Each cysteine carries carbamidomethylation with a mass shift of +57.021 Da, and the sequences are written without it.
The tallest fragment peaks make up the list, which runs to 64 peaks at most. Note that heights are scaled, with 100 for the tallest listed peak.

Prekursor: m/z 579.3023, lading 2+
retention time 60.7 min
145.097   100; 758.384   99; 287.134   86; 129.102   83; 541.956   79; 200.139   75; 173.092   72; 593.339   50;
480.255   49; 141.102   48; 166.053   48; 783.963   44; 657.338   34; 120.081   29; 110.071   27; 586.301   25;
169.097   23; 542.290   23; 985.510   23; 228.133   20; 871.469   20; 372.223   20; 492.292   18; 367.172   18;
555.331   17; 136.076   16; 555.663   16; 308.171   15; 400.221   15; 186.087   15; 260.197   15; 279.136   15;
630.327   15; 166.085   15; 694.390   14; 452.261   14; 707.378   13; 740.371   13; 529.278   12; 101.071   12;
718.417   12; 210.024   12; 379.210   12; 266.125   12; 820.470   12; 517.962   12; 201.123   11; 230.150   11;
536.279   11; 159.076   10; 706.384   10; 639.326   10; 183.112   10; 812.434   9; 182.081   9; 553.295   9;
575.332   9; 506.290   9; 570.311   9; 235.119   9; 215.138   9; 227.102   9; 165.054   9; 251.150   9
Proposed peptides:
  TANITAGHLLM[+15.9949], 99%
PTMs: oxidation on M11 | Molecular formula: C49H84N14O16S | Explained intensity: 46% | Source protein: ATP synthase F(0) complex subunit a (MT-ATP6, P00846) | Order taken from the database: T1-A2, H8-L9
Assignments:
145.097  a(2)
758.384  y(7)
287.134  b(3)
173.092  b(2)
593.339  y(6)-64
166.053  y(1)
657.338  y(6)
110.071  Imm-H
586.301  y(5)
985.510  y(9)
871.469  y(8)
372.223  a(4)
367.172  int(TAGH)
308.171  int(GHL)
400.221  b(4)
279.136  y(2)
694.390  y(7)-64
740.371  y(7)-18
529.278  y(4)
379.210  int(AGHL)
266.125  int(AGH)
215.138  y(2)-64

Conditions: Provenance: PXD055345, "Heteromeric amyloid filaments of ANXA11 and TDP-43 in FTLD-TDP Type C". Species of origin: Homo sapiens. Proteolytic enzyme: chymotrypsin. Acquisition details: instrument Q Exactive Plus, fragmentation HCD.